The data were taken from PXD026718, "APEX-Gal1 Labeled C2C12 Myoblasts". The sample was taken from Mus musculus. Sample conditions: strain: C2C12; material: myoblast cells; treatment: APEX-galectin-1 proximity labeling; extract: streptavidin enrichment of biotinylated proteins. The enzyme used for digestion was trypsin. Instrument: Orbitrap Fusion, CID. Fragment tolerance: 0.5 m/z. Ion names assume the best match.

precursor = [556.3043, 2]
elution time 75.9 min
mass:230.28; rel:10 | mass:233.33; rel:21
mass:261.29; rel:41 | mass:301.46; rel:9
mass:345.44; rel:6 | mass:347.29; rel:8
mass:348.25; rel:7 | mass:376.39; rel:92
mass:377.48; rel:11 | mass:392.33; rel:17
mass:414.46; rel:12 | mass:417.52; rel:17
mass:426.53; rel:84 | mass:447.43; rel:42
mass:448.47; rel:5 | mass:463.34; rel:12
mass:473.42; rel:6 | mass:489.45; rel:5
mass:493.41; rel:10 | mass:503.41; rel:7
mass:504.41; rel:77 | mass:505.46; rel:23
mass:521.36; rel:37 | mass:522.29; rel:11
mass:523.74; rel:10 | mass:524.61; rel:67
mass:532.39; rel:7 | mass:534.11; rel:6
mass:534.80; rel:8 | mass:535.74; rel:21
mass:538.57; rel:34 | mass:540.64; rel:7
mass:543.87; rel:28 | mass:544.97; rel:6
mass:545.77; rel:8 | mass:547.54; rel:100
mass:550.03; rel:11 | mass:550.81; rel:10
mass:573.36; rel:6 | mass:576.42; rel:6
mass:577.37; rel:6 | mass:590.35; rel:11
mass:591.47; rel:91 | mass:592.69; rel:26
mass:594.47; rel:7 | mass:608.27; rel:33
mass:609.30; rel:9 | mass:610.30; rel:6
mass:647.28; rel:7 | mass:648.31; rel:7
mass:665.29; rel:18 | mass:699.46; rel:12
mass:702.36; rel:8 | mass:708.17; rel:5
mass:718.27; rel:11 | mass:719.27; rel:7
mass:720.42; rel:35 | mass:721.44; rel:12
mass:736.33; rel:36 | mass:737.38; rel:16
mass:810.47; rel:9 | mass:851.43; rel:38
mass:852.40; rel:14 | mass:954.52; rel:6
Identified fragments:
376.39 y1 +K[+229.1629]
447.43 y2 +A
504.41 y3 +G
591.47 y4 +S
720.42 y5 +E
851.43 y6 +M
426.53 y6++
261.29 b2 +FI
392.33 b3 +M
521.36 b4 +E
608.27 b5 +S
665.29 b6 +G
736.33 b7 +A
573.36 y4-H2O
503.41 b4-H2O
590.35 b5-H2O
647.28 b6-H2O
233.33 a2
547.54 parent-H2O++
377.48 y1 M+1
448.47 y2 M+1
505.46 y3 M+1
522.29 b4 M+1
609.30 b5 M+1
721.44 y5 M+1
737.38 b7 M+1
852.40 y6 M+1
Sequence: FIMESGAK[+229.1629] (near certain, 99%)
Modifications: a TMT 6/10/11-plex tag on K8 | Mass error: -0.5 ppm | Bonds covered: 6 of 7 | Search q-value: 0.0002 | Protein: Small ribosomal subunit protein uS3 (Rps3, P62908) | Protein's organism: Mus musculus | Stretches of unproven order: F1-I2